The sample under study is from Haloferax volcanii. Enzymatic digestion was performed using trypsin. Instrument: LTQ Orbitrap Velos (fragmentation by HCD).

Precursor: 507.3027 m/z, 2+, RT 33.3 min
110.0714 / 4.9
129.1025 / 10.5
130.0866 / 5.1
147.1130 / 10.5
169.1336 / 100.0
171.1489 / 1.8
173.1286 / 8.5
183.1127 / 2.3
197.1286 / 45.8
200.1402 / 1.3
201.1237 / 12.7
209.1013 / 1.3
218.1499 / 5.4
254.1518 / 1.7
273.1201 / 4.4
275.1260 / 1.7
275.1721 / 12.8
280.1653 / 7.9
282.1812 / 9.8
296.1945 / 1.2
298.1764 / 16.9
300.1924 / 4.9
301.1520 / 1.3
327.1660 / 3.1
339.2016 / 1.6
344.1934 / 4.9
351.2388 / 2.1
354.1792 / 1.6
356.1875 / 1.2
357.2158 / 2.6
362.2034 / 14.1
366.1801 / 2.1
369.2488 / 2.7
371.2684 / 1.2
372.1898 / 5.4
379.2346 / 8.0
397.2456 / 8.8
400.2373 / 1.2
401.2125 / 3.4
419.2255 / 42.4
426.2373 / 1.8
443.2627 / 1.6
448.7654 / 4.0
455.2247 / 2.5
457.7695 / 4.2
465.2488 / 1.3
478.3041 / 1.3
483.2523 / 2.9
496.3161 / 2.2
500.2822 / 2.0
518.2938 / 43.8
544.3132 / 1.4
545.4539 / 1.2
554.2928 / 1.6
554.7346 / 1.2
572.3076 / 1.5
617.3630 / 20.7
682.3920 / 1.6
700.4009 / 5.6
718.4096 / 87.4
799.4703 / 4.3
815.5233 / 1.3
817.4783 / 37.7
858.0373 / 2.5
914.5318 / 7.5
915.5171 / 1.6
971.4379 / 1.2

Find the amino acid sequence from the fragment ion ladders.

The neutral mass of the precursor (m/z 507.3027, 2+) is 1012.591 Da.

y series, C-terminal residue first, counted from water plus a proton (19.018):
y1 147.1130: +128.0952 = K
y2 218.1499: +71.0369 = A
y3 275.1721: +57.0222 = G
y4 362.2034: +87.0313 = S
y5 419.2255: +57.0221 = G
y6 518.2938: +99.0683 = V
y7 617.3630: +99.0692 = V
y8 718.4096: +101.0466 = T
y9 817.4783: +99.0687 = V
y10 914.5318: +97.0535 = P
From the final y ion to the full peptide (MH+): 99.07 = V

Stepping through the b ions from the N-terminus, beginning from a proton (1.007):
b2 197.1286: +196.1213 = perhaps P + V (order unknown)
b3 296.1945: +99.0659 = V
b4 397.2456: +101.0511 = T
b5 496.3161: +99.0705 = V

Sequence matched: VPVTVVGSGAK (theoretical mass 1012.592 Da).

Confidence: firm, 99%
Marked peaks: 129.1025 is y1-H2O, 130.0866 is y1-NH3, 147.1130 is y1, 169.1336 is a2, 197.1286 is b2, 200.1402 is y2-H2O, 201.1237 is y2-NH3, 218.1499 is y2, 273.1201 is int. GSGA, 275.1721 is y3, 280.1653 is int. PVT-H2O, 282.1812 is int. VTV-H2O, 296.1945 is b3, 298.1764 is int. PVT, 300.1924 is int. VTV, 301.1520 is int. VGSG, 344.1934 is y4-H2O, 357.2158 is int. TVVG, 362.2034 is y4, 369.2488 is a4, 379.2346 is b4-H2O, 397.2456 is b4, 400.2373 is y9-H2O++, 401.2125 is y5-H2O, 419.2255 is y5, 448.7654 is y10-H2O++, 457.7695 is y10++, 478.3041 is b5-H2O, 496.3161 is b5, 500.2822 is y6-H2O, 518.2938 is y6, 617.3630 is y7, 700.4009 is y8-H2O, 718.4096 is y8, 799.4703 is y9-H2O, 817.4783 is y9, 914.5318 is y10